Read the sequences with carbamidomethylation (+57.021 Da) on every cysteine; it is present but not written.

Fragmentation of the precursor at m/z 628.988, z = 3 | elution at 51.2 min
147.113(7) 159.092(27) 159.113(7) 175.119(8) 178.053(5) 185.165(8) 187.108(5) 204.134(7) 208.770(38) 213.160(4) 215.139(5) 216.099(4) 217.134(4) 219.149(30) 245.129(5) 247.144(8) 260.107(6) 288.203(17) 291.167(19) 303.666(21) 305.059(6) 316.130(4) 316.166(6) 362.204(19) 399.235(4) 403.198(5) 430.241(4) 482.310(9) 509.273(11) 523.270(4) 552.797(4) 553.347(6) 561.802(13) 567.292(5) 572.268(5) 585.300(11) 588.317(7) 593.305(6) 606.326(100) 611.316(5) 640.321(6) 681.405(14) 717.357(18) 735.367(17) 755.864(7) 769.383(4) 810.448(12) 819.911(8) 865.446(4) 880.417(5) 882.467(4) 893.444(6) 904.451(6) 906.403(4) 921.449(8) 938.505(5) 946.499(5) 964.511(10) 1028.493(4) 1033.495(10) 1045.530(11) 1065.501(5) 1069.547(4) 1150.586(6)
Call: VFKKTSEGSWEPFASGK
Probability correct: 99%
PTMs: none
Theoretical neutral mass: 1883.9418 Da
Backbone bonds with an ion: 12 of 16
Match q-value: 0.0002
Source protein: Transthyretin (Ttr, P07309)
Position in protein: 52-68
Observed mass: 1883.942 Da
Order not fixed by the main ion series: K4-E7, G8-S9
Marked peaks:
mz,ion
147.113,y1
204.134,y2
291.167,y3
362.204,y4
509.273,y5
606.326,y6
303.666,y6^2
735.367,y7
921.449,y8
1065.501,y10
755.864,y14^2
819.911,y15^2
893.444,y16^2
247.144,b2
964.511,b9
1150.586,b10
640.321,b11^2
187.108,y2-NH3
588.317,y6-H2O
717.357,y7-H2O
430.241,b8-H2O^2
946.499,b9-H2O
219.149,a2
216.099,internal ASG
217.134,internal PF-CO
245.129,internal PF
316.130,internal WE
316.166,internal PFA
403.198,internal PFAS
159.092,imm W

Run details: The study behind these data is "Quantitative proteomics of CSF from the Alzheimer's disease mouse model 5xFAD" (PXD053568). The sample was obtained from Mus musculus. Experimental condition: material: cerebrospinal fluid. The protease here was trypsin. Setup: Q Exactive HF, HCD.